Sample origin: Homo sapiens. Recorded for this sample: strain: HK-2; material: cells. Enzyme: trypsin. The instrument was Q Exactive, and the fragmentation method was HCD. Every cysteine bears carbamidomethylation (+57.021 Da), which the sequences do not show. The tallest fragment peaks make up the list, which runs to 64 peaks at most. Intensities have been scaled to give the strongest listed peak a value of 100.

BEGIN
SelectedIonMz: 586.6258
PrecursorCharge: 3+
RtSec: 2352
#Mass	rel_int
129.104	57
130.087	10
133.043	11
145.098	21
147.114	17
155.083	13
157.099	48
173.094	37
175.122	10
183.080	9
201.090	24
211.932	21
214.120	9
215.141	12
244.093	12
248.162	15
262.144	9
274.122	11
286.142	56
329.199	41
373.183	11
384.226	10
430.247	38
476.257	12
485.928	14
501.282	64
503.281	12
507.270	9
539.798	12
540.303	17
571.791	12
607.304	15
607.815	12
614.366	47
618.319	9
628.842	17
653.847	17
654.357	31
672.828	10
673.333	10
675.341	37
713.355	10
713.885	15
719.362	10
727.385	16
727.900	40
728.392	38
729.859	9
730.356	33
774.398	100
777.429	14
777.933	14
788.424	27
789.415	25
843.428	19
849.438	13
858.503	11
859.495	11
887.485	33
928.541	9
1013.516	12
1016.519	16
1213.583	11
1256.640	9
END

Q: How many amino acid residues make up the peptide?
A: A total of 16 residues.

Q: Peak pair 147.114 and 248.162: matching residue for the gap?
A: Delta = 101.048; match: threonine (T) (residue mass 101.048).

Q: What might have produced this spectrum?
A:
1. EAVNMAEGIIHDTETK, 99%

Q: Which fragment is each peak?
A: 129.104: y1-H2O | 173.094: a2 | 201.090: b2 | 843.428: y7 | 147.114: y1 | 607.304: y11++ | 248.162: y2 | 1013.516: y9 | 571.791: y10++ | 1213.583: y11 | 130.087: y1-NH3 | 673.333: y12++ 13C | 672.828: y12++ | 183.080: b2-H2O | 507.270: y9++ | 729.859: y13++

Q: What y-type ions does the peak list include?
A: y1, y2, y7, y9, y10, y11, y12 and y13.

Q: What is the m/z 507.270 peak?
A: For m/z 507.270, the assignment is y9++: the last 9 residues (GIIHDTETK), charge 2+.